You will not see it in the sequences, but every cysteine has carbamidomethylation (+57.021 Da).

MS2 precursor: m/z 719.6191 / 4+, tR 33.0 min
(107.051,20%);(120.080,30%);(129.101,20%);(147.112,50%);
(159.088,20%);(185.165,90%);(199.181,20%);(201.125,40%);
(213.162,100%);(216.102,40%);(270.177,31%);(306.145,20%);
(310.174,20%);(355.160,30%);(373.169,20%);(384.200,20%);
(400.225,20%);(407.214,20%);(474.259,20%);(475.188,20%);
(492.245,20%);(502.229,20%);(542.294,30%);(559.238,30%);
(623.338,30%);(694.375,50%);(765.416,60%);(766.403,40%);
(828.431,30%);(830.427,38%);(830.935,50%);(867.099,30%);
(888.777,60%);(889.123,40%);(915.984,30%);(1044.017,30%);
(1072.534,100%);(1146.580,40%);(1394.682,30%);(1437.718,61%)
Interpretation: VIGDVTFGPM[+15.9949]LAHKAEEEGIAAAEYIK
Match confidence: highly likely, 90%
Alternative assignments: n/a
Modifications: oxidation on M10
Chemical formula: C129H203N31O41S
Calculated monoisotopic mass: 2874.4473 Da
Mass error: -0.0 ppm
Neutral mass: 2874.447 Da
Labelled peaks: 147.11 = y_1, 623.34 = y_5, 694.38 = y_6, 765.42 = y_7, 1044.02 = y_19 2+, 1072.53 = y_20 2+, 213.16 = b_2, 270.18 = b_3, 1146.58 = b_11, 129.10 = y_1-H2O, 185.17 = a_2, 306.15 = int TFG, 373.17 = int GDVT, 120.08 = imm. F

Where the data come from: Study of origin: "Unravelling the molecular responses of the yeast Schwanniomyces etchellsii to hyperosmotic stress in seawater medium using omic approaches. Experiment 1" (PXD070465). Experimental condition: organism: Schwanniomyces etchellsii; strain: CECT 11406; material: yeast cells. The digesting enzyme was trypsin. The mass spectrometer was TripleTOF 6600+.